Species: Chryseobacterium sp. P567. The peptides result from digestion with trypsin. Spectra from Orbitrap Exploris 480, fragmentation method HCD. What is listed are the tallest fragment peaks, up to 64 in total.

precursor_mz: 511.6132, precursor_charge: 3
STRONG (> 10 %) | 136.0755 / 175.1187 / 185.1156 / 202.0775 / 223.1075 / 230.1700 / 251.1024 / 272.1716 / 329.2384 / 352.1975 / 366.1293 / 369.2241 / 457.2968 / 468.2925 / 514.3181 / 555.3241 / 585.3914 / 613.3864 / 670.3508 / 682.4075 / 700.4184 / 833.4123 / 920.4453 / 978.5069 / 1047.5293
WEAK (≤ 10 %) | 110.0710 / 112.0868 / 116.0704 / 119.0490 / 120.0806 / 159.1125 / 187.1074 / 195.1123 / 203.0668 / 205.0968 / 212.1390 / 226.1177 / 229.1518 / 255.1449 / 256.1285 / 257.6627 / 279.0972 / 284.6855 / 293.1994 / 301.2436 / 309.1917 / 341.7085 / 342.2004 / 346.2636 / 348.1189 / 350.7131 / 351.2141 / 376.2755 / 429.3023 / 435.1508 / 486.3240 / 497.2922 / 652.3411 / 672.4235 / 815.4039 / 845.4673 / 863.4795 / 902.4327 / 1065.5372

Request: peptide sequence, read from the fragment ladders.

Precursor: m/z 511.6132; charge: 3+; neutral mass: 1531.818 Da.

The y-ion series, read from the C-terminus, with a start of 19.018 (water plus a proton):
y1 175.1187: +156.1009 = R
y2 272.1716: +97.0529 = P
y3 369.2241: +97.0525 = P
y4 468.2925: +99.0684 = V
y5 555.3241: +87.0316 = S
y6 670.3508: +115.0267 = D
y7 833.4123: +163.0615 = Y
y8 920.4453: +87.0330 = S
MH+ minus the last y ion: 612.38 = a gap, left open

The b ions, taken from the N-terminus, build up from a proton (1.007):
b1 329.2384: +328.2311 = V with the terminal +229.16
b2 457.2968: +128.0584 = Q
b3 514.3181: +57.0213 = G
b4 613.3864: +99.0683 = V
b5 700.4184: +87.0320 = S
b6 863.4795: +163.0611 = Y
b7 978.5069: +115.0274 = D
b8 1065.5372: +87.0303 = S

Match = [TMT6plex]-VQGVSYDSVPPR, mass (calc.) = 1531.820 Da.

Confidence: confident
Fragment annotation: 112.0868 = imm(R-NH3); 136.0755 = imm(Y); 159.1125 = int VS-CO; 175.1187 = y1+; 185.1156 = y3++; 187.1074 = int VS; 195.1123 = int PP; 203.0668 = int DS; 223.1075 = int SY-CO; 230.1700 = whole tag; 251.1024 = int SY; 255.1449 = y2-NH3+; 272.1716 = y2+; 279.0972 = int YD; 301.2436 = a1+; 329.2384 = b1+; 348.1189 = int SYD-H2O; 351.2141 = y3-H2O+; 352.1975 = y3-NH3+; 366.1293 = int SYD; 369.2241 = y3+; 429.3023 = a2+; 457.2968 = b2+; 468.2925 = y4+; 486.3240 = a3+; 497.2922 = b3-NH3+; 514.3181 = b3+; 555.3241 = y5+; 585.3914 = a4+; 613.3864 = b4+; 652.3411 = y6-H2O+; 670.3508 = y6+; 672.4235 = a5+; 682.4075 = b5-H2O+; 700.4184 = b5+; 815.4039 = y7-H2O+; 833.4123 = y7+; 845.4673 = b6-H2O+; 863.4795 = b6+; 902.4327 = y8-H2O+; 920.4453 = y8+; 978.5069 = b7+; 1047.5293 = b8-H2O+; 1065.5372 = b8+